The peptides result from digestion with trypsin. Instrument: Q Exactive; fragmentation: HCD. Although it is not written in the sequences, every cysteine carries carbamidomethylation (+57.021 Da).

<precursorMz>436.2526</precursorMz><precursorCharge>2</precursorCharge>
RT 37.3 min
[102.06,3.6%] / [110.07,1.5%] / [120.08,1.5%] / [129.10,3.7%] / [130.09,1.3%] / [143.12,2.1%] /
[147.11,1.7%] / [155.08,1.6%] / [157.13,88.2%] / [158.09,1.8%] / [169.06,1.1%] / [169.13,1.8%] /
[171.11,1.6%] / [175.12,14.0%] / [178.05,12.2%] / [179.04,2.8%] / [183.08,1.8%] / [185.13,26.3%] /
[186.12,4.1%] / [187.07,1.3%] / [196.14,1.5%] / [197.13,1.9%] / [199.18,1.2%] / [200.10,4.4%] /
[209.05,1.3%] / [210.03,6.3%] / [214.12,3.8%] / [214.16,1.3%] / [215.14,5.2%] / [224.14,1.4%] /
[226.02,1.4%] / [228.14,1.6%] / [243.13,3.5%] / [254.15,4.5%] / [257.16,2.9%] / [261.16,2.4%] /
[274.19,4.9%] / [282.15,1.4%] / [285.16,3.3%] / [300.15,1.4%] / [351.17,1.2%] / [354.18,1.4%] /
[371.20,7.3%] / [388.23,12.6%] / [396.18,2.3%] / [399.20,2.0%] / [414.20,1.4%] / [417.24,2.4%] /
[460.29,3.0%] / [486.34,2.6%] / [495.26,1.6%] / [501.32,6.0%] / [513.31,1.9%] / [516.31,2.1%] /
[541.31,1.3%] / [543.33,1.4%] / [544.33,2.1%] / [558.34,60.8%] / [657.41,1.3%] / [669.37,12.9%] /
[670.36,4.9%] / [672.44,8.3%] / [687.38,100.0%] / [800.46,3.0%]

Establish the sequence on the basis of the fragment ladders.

A precursor at m/z 436.2526 with charge 2+ means a neutral mass of 870.491 Da.

Stepping through the y ions from the C-terminus, beginning from water plus a proton (19.018):
y1 175.12: +156.10 = R
y2 274.19: +99.07 = V
y3 388.23: +114.04 = N
y4 501.32: +113.09 = L/I
y5 558.34: +57.02 = G
y6 687.38: +129.04 = E
y7 800.46: +113.08 = L/I
Delta (MH+ - last y): 71.04 = A

With a calculated mass of 870.492 Da, ALEGINVR is the matched peptide. The masses do not tell L from I, so that choice is not read from the ladders.

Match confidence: 99%
Assigned peaks: 102.06 -> Imm-E, 143.12 -> int(GI-CO), 157.13 -> a2, 158.09 -> y1-NH3, 169.06 -> int(EG-H2O), 171.11 -> int(GI), 175.12 -> y1, 185.13 -> b2, 186.12 -> int(NV-CO), 187.07 -> int(EG), 214.12 -> int(NV), 215.14 -> int(LE-CO), 228.14 -> int(IN), 243.13 -> int(LE), 257.16 -> y2-NH3, 274.19 -> y2, 282.15 -> int(LEG-H2O), 285.16 -> int(GIN), 300.15 -> int(LEG), 371.20 -> y3-NH3, 388.23 -> y3, 414.20 -> int(EGIN), 501.32 -> y4, 541.31 -> y5-NH3, 558.34 -> y5, 669.37 -> y6-H2O, 687.38 -> y6, 800.46 -> y7